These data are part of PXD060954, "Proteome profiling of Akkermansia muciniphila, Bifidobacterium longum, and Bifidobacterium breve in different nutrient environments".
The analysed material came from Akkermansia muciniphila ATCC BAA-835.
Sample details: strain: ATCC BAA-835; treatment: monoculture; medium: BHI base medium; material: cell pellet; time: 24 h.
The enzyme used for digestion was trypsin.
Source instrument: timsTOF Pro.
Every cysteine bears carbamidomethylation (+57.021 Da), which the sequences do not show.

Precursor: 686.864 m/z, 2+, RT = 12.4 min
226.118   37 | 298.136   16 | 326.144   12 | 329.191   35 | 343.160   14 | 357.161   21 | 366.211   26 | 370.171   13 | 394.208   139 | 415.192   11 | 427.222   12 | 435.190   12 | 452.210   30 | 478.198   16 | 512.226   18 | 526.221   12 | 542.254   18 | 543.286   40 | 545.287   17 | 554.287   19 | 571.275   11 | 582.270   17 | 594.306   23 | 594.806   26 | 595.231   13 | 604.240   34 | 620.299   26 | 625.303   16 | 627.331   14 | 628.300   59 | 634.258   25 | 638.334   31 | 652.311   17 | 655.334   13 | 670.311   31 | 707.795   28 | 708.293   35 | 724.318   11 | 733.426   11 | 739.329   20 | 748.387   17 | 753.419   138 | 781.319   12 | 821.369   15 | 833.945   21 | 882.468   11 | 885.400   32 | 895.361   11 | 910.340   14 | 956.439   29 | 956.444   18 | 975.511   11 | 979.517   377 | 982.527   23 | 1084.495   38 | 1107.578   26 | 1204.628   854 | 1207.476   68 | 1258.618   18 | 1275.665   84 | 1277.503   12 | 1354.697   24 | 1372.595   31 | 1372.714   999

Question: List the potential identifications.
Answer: PAPQPEPLPAEAR, almost certain

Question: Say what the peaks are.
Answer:
prec+: 1372.714
y11+: 1204.628
y9+: 979.517
b4+: 394.208
y7+: 753.419
y12+: 1275.665
y5+: 543.286
internal PQ: 226.118
y12++: 638.334
internal PQPE: 452.210
y10+: 1107.578
y11-NH3++ iso1: 594.806
a4+: 366.211
b6+: 620.299
y11-NH3++: 594.306
y10++: 554.287
y12-NH3+: 1258.618
y10-H2O++: 545.287
internal PAE: 298.136
y8+: 882.468